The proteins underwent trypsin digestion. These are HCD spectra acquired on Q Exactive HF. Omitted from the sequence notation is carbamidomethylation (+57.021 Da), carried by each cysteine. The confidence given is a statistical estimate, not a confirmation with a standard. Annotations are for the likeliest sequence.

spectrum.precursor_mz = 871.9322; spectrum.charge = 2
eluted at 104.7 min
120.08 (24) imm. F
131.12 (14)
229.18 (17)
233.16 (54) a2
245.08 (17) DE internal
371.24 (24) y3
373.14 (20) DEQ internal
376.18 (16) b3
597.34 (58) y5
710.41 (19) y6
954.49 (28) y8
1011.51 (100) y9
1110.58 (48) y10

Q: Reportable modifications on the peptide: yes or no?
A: No, none.

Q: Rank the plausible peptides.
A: FLDEQVGEDLPEPVR
Confidence in the match: 99%

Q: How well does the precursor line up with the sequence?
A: Error -1.4 ppm vs. calculated m/z 871.9334.

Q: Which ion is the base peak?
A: The signal at m/z 1011.51 is annotated y9: the last 9 residues (GEDLPEPVR), charge 1+.

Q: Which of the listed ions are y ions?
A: y3, y5, y6, y8, y9 and y10.

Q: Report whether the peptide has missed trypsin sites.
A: Zero missed sites.